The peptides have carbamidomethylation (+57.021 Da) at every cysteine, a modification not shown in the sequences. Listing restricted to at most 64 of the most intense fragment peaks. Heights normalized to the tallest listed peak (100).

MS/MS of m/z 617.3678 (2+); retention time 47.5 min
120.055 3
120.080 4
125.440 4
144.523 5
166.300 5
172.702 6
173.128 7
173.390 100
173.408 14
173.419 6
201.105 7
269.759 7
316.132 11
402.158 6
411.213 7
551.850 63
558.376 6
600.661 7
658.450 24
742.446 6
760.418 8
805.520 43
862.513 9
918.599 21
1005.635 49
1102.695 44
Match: MPSLFAILLTK
Posterior probability: 99%
Competing matches: none close
Molecular formula: C59H100N12O14S; Error: +0.6 ppm; Bonds covered: 6 of 10; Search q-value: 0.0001; From protein: pH-gated potassium channel KcsA (kcsA, A0A0D8FR60); Location: 1-11; Protein's organism: Ferrimicrobium acidiphilum; Precursor neutral mass: 1232.721 Da
Peak labels:
120.055 3 ?
120.080 4 immonium F
125.440 4 ?
144.523 5 ?
166.300 5 ?
172.702 6 ?
173.128 7 ?
173.390 100 ?
173.408 14 ?
173.419 6 ?
201.105 7 a2
269.759 7 ?
316.132 11 b3
402.158 6 ?
411.213 7 b4-H2O
551.850 63 y10++
558.376 6 ?
600.661 7 ?
658.450 24 y6
742.446 6 ?
760.418 8 b7
805.520 43 y7
862.513 9 ?
918.599 21 y8
1005.635 49 y9
1102.695 44 y10

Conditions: The sample was taken from Ferrimicrobium acidiphilum DSM 19497. The proteins were cleaved with trypsin. Instrument: Orbitrap Fusion; fragmentation: HCD.